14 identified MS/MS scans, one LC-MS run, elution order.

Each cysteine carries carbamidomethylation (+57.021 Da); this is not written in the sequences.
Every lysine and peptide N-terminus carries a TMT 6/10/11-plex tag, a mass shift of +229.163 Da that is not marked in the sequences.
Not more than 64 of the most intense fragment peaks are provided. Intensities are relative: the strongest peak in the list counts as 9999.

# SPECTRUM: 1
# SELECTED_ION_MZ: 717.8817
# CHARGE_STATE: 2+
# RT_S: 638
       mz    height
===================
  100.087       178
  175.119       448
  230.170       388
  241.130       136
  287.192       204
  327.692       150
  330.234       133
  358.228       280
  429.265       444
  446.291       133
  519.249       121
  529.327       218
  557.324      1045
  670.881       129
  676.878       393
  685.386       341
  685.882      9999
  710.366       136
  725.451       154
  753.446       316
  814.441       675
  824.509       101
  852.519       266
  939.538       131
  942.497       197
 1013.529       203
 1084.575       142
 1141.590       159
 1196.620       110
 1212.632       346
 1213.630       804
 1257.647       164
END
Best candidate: GAAQPVVSSSM[Oxidation]R
Chance of being right: 99%
Molecular formula: C56[13C]4H104N17[15N]O20S
Precursor error: -0.8 ppm
Backbone bonds with an ion: 8 of 11
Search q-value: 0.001
Assigned peaks: y1 (175.119) | intact tag (230.170) | b1 (287.192) | a2 (330.234) | b2 (358.228) | b3 (429.265) | y5-CH4SO (519.249) | a4 (529.327) | b4 (557.324) | prec-CH4SO++ (685.882) | a6 (725.451) | b6 (753.446) | y8-CH4SO (814.441) | b7 (852.519) | b8 (939.538) | y9-CH4SO (942.497) | y11-CH4SO (1084.575)

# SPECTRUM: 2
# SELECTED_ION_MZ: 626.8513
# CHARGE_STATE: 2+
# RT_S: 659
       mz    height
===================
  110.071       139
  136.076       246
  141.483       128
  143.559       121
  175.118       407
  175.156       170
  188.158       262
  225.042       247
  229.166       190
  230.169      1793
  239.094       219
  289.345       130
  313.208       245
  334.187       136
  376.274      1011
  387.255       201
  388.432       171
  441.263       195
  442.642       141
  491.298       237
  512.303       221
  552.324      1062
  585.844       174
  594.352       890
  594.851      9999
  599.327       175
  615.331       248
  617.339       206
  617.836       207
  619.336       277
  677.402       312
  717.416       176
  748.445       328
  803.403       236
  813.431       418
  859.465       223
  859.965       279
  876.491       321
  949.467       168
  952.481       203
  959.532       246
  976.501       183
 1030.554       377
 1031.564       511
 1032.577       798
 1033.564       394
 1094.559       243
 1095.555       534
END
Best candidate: M[Oxidation]QASVDK
Chance of being right: 90%
Molecular formula: C47[13C]8H95N11[15N]2O17S
Precursor error: -1.5 ppm
Backbone bonds with an ion: 5 of 6
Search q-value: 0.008
Assigned peaks: intact tag (230.169) | y1 (376.274) | b2-CH4SO (441.263) | y2 (491.298) | b3-CH4SO (512.303) | prec-CH4SO++ (594.851) | prec-H2O++ (617.836) | y4 (677.402) | y5 (748.445) | b6-CH4SO (813.431) | y6-NH3 (859.465) | y6 (876.491)

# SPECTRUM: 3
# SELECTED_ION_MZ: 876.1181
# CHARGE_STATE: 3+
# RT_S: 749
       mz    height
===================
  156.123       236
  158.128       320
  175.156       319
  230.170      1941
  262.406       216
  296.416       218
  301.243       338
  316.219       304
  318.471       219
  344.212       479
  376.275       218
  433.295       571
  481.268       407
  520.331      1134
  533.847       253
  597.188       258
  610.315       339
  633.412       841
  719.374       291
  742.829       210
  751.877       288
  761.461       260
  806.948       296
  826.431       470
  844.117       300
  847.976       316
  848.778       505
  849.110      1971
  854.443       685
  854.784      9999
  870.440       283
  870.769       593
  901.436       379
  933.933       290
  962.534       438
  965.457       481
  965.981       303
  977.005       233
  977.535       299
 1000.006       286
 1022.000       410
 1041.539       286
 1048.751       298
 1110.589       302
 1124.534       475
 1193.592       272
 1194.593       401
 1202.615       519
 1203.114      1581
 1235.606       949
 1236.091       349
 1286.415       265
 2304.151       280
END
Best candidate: NHEEEM[Oxidation]KEYSNQLSGK
Chance of being right: 99%
Molecular formula: C103[13C]12H183N26[15N]3O38S
Precursor error: +0.4 ppm
Backbone bonds with an ion: 9 of 15
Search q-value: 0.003
Assigned peaks: intact tag (230.170) | a1 (316.219) | b1 (344.212) | y1 (376.275) | y2 (433.295) | b2 (481.268) | y3 (520.331) | b3 (610.315) | y4 (633.412) | y5 (761.461) | prec-CH4SO+++ (854.784) | prec-NH3+++ (870.440) | prec-NH3+++ iso1 (870.769) | y7 (962.534) | y13-H2O++ (1000.006)

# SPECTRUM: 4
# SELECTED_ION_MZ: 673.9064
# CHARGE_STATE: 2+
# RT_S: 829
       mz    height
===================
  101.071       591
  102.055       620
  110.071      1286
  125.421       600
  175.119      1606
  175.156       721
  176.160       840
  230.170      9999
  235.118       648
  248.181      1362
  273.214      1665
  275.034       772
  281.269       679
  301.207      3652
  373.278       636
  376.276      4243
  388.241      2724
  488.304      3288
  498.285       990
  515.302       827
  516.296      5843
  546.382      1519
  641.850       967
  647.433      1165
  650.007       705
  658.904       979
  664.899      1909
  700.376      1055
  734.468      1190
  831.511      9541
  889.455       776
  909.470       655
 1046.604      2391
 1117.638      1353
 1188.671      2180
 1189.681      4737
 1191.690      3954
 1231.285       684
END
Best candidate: ASQPSTGLK
Chance of being right: 99%
Molecular formula: C53[13C]8H105N13[15N]2O18
Precursor error: +0.8 ppm
Backbone bonds with an ion: 7 of 8
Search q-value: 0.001
Assigned peaks: imm Q (101.071) | intact tag (230.170) | a1 (273.214) | b1 (301.207) | y1 (376.276) | b2 (388.241) | a3 (488.304) | b3-H2O (498.285) | y8-NH3++ (515.302) | b3 (516.296) | y3 (546.382) | y4 (647.433) | prec-H2O++ (664.899) | b5 (700.376) | y5 (734.468) | y6 (831.511) | y8 (1046.604)

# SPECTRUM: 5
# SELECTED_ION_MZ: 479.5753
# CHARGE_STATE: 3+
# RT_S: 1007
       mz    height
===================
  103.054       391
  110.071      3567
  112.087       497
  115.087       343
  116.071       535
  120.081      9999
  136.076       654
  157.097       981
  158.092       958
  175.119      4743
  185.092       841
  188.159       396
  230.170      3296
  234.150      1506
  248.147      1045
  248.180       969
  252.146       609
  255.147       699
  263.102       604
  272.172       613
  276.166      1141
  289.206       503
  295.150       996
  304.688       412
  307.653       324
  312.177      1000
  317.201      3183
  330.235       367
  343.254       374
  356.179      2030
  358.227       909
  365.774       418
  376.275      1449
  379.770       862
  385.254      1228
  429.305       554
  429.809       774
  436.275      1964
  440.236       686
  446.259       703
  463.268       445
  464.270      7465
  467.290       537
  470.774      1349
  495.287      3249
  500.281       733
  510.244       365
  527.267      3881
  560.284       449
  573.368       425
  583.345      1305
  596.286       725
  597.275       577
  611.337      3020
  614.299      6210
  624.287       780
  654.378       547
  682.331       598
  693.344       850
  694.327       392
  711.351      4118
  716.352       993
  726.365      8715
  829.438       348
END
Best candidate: SFFDPSSQHR
Chance of being right: 99%
Molecular formula: C61[13C]4H94N17[15N]O19
Precursor error: -0.4 ppm
Backbone bonds with an ion: 9 of 9
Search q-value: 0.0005
Assigned peaks: imm H (110.071) | imm R-NH3 (112.087) | imm F (120.081) | internal PS-CO (157.097) | y1-NH3 (158.092) | y1 (175.119) | internal PS (185.092) | intact tag (230.170) | internal FD (263.102) | a1 (289.206) | y2-NH3 (295.150) | y5++ (307.653) | y2 (312.177) | b1 (317.201) | y6++ (356.179) | a2 (436.275) | y3 (440.236) | b2-H2O (446.259) | b2 (464.270) | y4-NH3 (510.244) | y4 (527.267) | a3 (583.345) | y5-H2O (596.286) | y5-NH3 (597.275) | b3 (611.337) | y5 (614.299) | y6-H2O (693.344) | y6-NH3 (694.327) | y6 (711.351) | b4 (726.365)

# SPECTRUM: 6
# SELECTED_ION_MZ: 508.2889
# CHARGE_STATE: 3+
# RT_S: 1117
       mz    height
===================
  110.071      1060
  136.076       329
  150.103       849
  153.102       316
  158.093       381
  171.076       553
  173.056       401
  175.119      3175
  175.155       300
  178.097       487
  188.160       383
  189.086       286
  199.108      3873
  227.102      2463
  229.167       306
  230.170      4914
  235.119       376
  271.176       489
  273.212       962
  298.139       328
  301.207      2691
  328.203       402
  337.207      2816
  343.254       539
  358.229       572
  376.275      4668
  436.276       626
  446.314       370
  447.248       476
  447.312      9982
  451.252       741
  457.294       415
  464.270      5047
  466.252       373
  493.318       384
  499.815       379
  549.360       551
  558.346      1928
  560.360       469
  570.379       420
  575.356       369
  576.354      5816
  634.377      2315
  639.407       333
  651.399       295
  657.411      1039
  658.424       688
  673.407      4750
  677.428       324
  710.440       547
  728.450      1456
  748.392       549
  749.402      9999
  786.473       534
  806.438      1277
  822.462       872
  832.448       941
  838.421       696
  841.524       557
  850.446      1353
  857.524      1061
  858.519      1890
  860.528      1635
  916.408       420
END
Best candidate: AYLGDTPEAK
Chance of being right: 99%
Molecular formula: C63[13C]8H113N13[15N]2O21
Precursor error: +0.3 ppm
Backbone bonds with an ion: 8 of 9
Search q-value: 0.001
Assigned peaks: imm Y (136.076) | internal GD (173.056) | internal TP (199.108) | internal PE (227.102) | intact tag (230.170) | a1 (273.212) | internal PEA (298.139) | b1 (301.207) | y4-H2O++ (328.203) | y4++ (337.207) | y1 (376.275) | a2 (436.276) | y2 (447.312) | b2 (464.270) | a3 (549.360) | y3-H2O (558.346) | y3 (576.354) | b4 (634.377) | y4 (673.407) | b5 (749.402) | b6 (850.446)

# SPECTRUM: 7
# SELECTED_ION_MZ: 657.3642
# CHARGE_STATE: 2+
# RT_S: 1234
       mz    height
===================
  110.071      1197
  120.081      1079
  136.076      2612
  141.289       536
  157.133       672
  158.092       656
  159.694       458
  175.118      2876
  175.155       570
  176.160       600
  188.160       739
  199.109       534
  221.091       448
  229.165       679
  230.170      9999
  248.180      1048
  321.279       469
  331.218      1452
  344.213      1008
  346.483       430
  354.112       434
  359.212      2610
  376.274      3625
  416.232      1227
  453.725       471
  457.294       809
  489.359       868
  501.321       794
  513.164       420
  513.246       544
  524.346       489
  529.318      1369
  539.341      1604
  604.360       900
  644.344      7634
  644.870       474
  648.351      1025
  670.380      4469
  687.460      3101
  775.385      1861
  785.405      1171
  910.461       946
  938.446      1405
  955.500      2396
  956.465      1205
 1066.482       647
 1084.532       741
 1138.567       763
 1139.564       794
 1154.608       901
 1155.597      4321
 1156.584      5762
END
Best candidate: EGLDMYK
Chance of being right: 99%
Molecular formula: C53[13C]8H98N10[15N]2O17S
Precursor error: +2.7 ppm
Backbone bonds with an ion: 6 of 6
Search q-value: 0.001
Assigned peaks: imm Y (136.076) | intact tag (230.170) | a1 (331.218) | b1 (359.212) | y1 (376.274) | b2 (416.232) | a3 (501.321) | b3 (529.318) | y2 (539.341) | b4 (644.344) | prec-H2O++ (648.351) | y3 (670.380) | b5 (775.385) | y4 (785.405) | b6 (938.446) | y6 (955.500)

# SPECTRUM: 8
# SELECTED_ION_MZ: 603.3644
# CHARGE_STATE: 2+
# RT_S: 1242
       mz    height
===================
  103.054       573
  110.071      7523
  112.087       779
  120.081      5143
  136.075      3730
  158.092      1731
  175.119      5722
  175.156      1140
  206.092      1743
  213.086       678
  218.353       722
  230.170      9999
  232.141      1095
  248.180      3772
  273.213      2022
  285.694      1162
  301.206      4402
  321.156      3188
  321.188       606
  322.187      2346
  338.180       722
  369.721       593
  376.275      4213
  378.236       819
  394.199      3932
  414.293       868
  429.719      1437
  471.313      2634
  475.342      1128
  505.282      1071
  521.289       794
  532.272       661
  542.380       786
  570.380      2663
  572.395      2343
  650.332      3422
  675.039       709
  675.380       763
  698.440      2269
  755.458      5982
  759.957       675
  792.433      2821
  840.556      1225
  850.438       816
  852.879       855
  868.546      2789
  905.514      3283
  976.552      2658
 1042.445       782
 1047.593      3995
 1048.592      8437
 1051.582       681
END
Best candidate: ALGVQGIYR
Chance of being right: 99%
Molecular formula: C52[13C]4H93N14[15N]O14
Precursor error: +1.0 ppm
Backbone bonds with an ion: 8 of 8
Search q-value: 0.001
Assigned peaks: imm R-NH3 (112.087) | imm Y (136.075) | y1-NH3 (158.092) | y1 (175.119) | intact tag (230.170) | a1 (273.213) | b1 (301.206) | y2-NH3 (321.156) | y2 (338.180) | b2 (414.293) | b3 (471.313) | b4 (570.380) | b5 (698.440) | b6 (755.458) | y7 (792.433) | b7 (868.546) | y8 (905.514)

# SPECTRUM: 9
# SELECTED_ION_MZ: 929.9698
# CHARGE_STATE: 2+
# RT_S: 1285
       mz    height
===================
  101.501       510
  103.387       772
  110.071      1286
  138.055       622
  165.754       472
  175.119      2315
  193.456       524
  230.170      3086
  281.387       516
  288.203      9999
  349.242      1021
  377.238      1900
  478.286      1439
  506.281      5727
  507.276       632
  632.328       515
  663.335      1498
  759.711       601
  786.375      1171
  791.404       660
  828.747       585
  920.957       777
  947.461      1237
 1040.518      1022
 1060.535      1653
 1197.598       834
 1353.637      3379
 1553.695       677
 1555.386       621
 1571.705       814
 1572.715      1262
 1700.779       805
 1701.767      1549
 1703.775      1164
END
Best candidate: FEPSEAGLHQMDIR
Chance of being right: 99%
Molecular formula: C78[13C]4H128N21[15N]O25S
Precursor error: +0.2 ppm
Backbone bonds with an ion: 9 of 13
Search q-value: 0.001
Assigned peaks: imm H (110.071) | y1 (175.119) | intact tag (230.170) | y2 (288.203) | a1 (349.242) | b1 (377.238) | a2 (478.286) | b2 (506.281) | b10++ (663.335) | b12++ (786.375) | prec-H2O++ (920.957) | b7 (947.461) | y9 (1040.518) | b8 (1060.535) | b9 (1197.598) | y12 (1353.637) | b12-H2O (1553.695) | b12 (1571.705) | b12 iso1 (1572.715)

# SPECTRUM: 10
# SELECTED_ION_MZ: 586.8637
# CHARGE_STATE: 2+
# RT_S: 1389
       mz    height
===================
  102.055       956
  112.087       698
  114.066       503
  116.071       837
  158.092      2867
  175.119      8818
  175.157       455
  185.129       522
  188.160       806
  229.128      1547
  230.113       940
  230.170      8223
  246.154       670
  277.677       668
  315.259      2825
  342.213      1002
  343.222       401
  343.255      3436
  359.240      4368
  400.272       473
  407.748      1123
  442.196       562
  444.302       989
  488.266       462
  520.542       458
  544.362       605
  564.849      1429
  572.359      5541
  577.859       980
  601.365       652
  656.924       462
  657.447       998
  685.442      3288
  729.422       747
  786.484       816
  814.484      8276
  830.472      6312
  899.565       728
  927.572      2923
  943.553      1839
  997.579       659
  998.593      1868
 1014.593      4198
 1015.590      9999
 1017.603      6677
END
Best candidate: ITQLELAR
Chance of being right: 99%
Molecular formula: C49[13C]4H94N13[15N]O15
Precursor error: +0.1 ppm
Backbone bonds with an ion: 7 of 7
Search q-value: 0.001
Assigned peaks: imm E (102.055) | imm R-NH3 (112.087) | y1-NH3 (158.092) | y1 (175.119) | internal LA (185.129) | y2-NH3 (229.128) | internal TQ (230.113) | intact tag (230.170) | y2 (246.154) | a1 (315.259) | y3-NH3 (342.213) | b1 (343.255) | y3 (359.240) | b2 (444.302) | a3 (544.362) | b3 (572.359) | prec-H2O++ (577.859) | y5 (601.365) | a4 (657.447) | b4 (685.442) | y6 (729.422) | b5 (814.484) | y7 (830.472) | b6 (927.572) | b7 (998.593)

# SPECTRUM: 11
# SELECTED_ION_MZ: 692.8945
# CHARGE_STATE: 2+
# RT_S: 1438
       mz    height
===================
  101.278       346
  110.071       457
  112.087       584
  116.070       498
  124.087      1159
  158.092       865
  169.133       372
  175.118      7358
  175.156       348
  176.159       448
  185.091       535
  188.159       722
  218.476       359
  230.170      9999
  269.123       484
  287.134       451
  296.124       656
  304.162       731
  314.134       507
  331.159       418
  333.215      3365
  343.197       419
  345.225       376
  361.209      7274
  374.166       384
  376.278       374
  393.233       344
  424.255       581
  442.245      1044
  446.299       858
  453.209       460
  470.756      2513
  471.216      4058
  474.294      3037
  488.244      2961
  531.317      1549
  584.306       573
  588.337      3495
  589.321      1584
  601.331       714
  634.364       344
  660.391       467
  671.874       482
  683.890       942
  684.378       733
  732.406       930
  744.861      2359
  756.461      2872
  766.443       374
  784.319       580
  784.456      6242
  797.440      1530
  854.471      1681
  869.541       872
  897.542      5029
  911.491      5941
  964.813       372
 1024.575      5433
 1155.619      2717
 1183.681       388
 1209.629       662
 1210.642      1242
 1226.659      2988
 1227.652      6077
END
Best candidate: MIGGPVLPSER
Chance of being right: 99%
Molecular formula: C58[13C]4H106N15[15N]O17S
Precursor error: -0.2 ppm
Backbone bonds with an ion: 8 of 10
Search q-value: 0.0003
Assigned peaks: imm R-NH3 (112.087) | y1-NH3 (158.092) | y1 (175.118) | internal PS (185.091) | intact tag (230.170) | y2-NH3 (287.134) | internal PSE-H2O (296.124) | y2 (304.162) | internal PSE (314.134) | a1 (333.215) | b1 (361.209) | y3-NH3 (374.166) | a2 (446.299) | y4-NH3 (471.216) | b2 (474.294) | y4 (488.244) | b3 (531.317) | y5-NH3 (584.306) | b4 (588.337) | y5 (601.331) | prec-H2O++ (683.890) | prec-NH3++ (684.378) | a6 (756.461) | b6-H2O (766.443) | b6 (784.456) | y8 (854.471) | a7 (869.541) | b7 (897.542) | y9 (911.491) | y10 (1024.575)

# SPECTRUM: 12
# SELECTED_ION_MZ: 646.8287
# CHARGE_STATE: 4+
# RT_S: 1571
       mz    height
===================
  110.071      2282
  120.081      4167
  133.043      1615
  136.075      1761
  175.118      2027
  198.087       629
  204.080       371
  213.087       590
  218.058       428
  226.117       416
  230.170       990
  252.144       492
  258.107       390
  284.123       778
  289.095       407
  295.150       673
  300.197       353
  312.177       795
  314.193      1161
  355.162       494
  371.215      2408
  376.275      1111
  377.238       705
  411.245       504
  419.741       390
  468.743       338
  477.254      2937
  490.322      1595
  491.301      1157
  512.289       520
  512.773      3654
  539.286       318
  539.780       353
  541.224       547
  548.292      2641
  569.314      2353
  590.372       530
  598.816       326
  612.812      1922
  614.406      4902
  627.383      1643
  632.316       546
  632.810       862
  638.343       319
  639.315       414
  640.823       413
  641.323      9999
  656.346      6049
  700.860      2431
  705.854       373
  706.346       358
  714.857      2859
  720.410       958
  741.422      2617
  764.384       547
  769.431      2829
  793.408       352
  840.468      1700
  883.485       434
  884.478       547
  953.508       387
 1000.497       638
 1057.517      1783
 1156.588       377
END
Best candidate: FLHNPDAAEGFVGCALSGTVHR
Chance of being right: 99%
Molecular formula: C111[13C]4H175N32[15N]O33S
Precursor error: +0.1 ppm
Backbone bonds with an ion: 21 of 21
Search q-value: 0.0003
Assigned peaks: imm H (110.071) | imm F (120.081) | imm C(cam) (133.043) | y1 (175.118) | internal PD (213.087) | internal GC (218.058) | intact tag (230.170) | internal DAA (258.107) | internal PDA (284.123) | internal GCA (289.095) | y2-NH3 (295.150) | y2 (312.177) | b3++ (314.193) | internal PDAA (355.162) | b4++ (371.215) | b1 (377.238) | y3 (411.245) | b5++ (419.741) | b6-NH3++ (468.743) | b6++ (477.254) | b2 (490.322) | y4 (512.289) | b7++ (512.773) | b8-H2O++ (539.286) | b8-NH3++ (539.780) | internal PDAAEG (541.224) | b8++ (548.292) | y5 (569.314) | b9++ (612.812) | b3 (627.383) | b10-H2O++ (632.316) | b10-NH3++ (632.810) | y6-NH3 (639.315) | b10++ (641.323) | y6 (656.346) | b11-H2O++ (705.854) | b11-NH3++ (706.346) | b11++ (714.857) | b4 (741.422) | b12++ (764.384) | y7 (769.431) | y8 (840.468) | b6 (953.508) | y9 (1000.497) | y10 (1057.517) | y11 (1156.588)

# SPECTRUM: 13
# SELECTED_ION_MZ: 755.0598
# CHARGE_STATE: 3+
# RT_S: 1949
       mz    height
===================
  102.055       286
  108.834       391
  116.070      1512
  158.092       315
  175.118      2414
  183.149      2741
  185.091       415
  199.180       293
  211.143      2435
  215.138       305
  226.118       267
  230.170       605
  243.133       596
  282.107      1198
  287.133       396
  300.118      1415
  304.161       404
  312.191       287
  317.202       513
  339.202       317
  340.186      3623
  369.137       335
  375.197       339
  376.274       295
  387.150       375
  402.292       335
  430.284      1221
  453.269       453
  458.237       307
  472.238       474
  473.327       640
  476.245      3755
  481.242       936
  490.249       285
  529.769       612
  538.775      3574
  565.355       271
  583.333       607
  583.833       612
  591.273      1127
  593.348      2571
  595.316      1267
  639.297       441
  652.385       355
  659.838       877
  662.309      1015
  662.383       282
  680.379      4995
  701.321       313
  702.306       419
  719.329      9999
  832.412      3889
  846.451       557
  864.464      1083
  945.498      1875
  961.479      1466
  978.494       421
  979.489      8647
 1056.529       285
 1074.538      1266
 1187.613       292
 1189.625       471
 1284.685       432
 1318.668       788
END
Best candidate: SLYSPSDPLELLGADTAER
Chance of being right: 99%
Molecular formula: C96[13C]4H160N23[15N]O35
Precursor error: -0.3 ppm
Backbone bonds with an ion: 17 of 18
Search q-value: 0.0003
Assigned peaks: imm E (102.055) | y1-NH3 (158.092) | y1 (175.118) | internal PL-CO (183.149) | internal SP (185.091) | internal PL (211.143) | internal LE-CO (215.138) | intact tag (230.170) | internal LE (243.133) | internal PSD-H2O (282.107) | y2-NH3 (287.133) | internal PSD (300.118) | y2 (304.161) | b1 (317.202) | internal PLE (340.186) | y3 (375.197) | internal SPSD (387.150) | a2 (402.292) | b2 (430.284) | internal PLEL (453.269) | y4-H2O (458.237) | y4 (476.245) | a3 (565.355) | y5 (591.273) | b3 (593.348) | internal PSDPLE (639.297) | a4 (652.385) | y6 (662.309) | b4 (680.379) | y7-H2O (701.321) | y7-NH3 (702.306) | y7 (719.329) | y8 (832.412) | b6-H2O (846.451) | b6 (864.464) | y9 (945.498) | b7-H2O (961.479) | b7 (979.489) | y10-H2O (1056.529) | y10 (1074.538) | y11 (1187.613) | b9 (1189.625) | y12 (1284.685) | b10 (1318.668)

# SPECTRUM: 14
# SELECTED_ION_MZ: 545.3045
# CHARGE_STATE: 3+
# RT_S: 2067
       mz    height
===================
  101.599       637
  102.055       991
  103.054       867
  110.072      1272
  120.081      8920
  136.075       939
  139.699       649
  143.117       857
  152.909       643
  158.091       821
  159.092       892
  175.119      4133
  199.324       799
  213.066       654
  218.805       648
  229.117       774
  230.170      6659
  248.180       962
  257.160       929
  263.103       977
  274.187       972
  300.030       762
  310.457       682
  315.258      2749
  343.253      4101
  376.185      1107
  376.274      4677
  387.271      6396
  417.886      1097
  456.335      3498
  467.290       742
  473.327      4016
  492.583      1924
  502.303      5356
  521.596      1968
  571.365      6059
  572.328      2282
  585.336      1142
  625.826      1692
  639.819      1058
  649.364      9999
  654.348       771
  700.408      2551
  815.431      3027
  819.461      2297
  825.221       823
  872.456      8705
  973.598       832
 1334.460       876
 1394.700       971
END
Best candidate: IIDEDGLFDLVR
Chance of being right: 99%
Molecular formula: C71[13C]4H121N16[15N]O23
Precursor error: -0.6 ppm
Backbone bonds with an ion: 11 of 11
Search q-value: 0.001
Assigned peaks: imm E (102.055) | imm F (120.081) | y1-NH3 (158.091) | y1 (175.119) | internal ID (229.117) | intact tag (230.170) | y2-NH3 (257.160) | internal FD (263.103) | y2 (274.187) | a1 (315.258) | b1 (343.253) | internal LFD (376.185) | y3 (387.271) | b2 (456.335) | y4 (502.303) | b3 (571.365) | y5 (649.364) | b4 (700.408) | b5 (815.431) | y7 (819.461) | b6 (872.456)

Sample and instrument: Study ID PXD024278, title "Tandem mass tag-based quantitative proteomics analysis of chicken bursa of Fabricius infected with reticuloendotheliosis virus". Taxon: Gallus gallus. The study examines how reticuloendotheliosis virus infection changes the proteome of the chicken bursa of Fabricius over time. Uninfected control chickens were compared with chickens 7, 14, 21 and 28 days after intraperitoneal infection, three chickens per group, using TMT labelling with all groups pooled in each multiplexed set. Conditions of this sample: strain: specific-pathogen-free chicken; material: bursa of Fabricius; fraction: 8. The sample was digested using trypsin. Spectra were recorded on Q Exactive Plus using HCD fragmentation.